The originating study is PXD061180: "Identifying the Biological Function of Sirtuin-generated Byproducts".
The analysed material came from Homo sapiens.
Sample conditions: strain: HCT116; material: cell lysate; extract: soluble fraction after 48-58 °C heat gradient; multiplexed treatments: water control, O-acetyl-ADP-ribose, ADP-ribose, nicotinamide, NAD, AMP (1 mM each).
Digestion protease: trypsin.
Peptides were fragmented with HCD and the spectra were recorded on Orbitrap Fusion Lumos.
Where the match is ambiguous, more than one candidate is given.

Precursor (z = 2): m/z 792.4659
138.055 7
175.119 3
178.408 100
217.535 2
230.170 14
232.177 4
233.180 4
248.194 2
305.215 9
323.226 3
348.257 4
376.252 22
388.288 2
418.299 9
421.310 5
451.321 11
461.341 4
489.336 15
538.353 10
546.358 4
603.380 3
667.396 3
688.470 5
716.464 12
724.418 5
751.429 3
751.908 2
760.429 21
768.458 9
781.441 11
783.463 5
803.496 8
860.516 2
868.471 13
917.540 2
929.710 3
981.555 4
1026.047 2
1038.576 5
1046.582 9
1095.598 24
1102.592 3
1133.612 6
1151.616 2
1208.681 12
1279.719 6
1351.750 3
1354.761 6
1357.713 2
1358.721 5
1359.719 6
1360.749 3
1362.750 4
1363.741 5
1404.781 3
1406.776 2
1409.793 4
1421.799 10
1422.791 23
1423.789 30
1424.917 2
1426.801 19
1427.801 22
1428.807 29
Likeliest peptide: [TMTpro]-AIGGLSGGESK[TMTpro]
Match confidence: confident, 99%
Modifications: a TMTpro tag on the N-terminus and a TMTpro tag on K11
Chemical formula: C56[13C]14H120N14[15N]4O22
Calculated mass: 1582.9176 Da
Explained intensity: 35%
Cleavages seen: 10 of 10
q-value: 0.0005
Protein's organism: Homo sapiens
Peptide ends: one end was not made by the enzyme
Order not fixed by the main ion series: none
Labelled peaks: 305.215 [whole tag] | 348.257 [a1] | 376.252 [b1] | 451.321 [y1] | 461.341 [a2] | 489.336 [b2] | 538.353 [y2] | 546.358 [b3] | 603.380 [b4] | 667.396 [y3] | 688.470 [a5] | 716.464 [b5] | 724.418 [y4] | 781.441 [y5] | 783.463 [prec-H2O 2+] | 803.496 [b6] | 860.516 [b7] | 868.471 [y6] | 917.540 [b8] | 981.555 [y7] | 1038.576 [y8] | 1046.582 [b9] | 1095.598 [y9] | 1133.612 [b10] | 1208.681 [y10]